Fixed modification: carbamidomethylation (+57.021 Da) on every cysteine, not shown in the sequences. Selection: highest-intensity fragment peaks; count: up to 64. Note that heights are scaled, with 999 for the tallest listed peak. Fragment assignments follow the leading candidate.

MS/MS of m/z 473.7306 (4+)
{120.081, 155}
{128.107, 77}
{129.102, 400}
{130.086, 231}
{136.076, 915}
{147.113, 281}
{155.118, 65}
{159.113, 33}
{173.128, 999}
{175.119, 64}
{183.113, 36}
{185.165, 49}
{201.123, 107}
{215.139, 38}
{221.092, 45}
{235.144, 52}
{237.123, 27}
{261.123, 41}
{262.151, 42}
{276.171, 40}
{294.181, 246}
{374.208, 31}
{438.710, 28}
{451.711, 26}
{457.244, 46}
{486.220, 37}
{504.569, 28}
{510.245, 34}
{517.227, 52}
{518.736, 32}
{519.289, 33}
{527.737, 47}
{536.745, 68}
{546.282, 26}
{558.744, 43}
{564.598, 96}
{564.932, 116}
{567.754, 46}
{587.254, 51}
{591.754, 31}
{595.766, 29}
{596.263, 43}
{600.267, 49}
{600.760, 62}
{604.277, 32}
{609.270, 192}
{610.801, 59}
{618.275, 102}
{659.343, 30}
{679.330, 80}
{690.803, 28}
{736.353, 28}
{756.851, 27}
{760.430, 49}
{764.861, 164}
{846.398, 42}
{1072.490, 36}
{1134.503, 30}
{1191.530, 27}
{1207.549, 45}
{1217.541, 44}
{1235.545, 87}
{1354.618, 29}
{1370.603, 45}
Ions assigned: Imm-F = 120.081; y1-H2O = 129.102; y1-NH3 = 130.086; Imm-Y = 136.076; y1 = 147.113; a2 = 173.128; b2-H2O = 183.113; b2 = 201.123; internal YG = 221.092; y2-H2O = 276.171; y2 = 294.181; y3 = 457.244; y12+++ = 510.245; y8++ = 546.282; y13+++ = 564.598; y13+++ isotope = 564.932; y9++ = 610.801; y5 = 659.343; y10++ = 679.330; y11++ = 736.353; y12++ = 764.861; y13++ = 846.398
Call: TVYGNHERFETTYFK - 99%
Elemental formula: C87H122N22O26 | Calculated mass: 1890.8901 Da | Precursor mass error: +1.7 ppm | Backbone bonds with an ion: 10 of 14 | From protein: Acetyl-coenzyme A synthetase, cytoplasmic (ACSS2, Q9NR19) | Residues: 528-542 | Order taken from the database: T1-V2, R8-E10

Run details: The sample was obtained from Homo sapiens. Experimental condition: clinical group: histologically normal; time: fetal; material: ovary; extract: basic reversed-phase peptide fractionation; method: basic reversed-phase fractionation, LTQ Orbitrap Elite; fraction: 09. For digestion, trypsin was used. Which fragmentation method? HCD.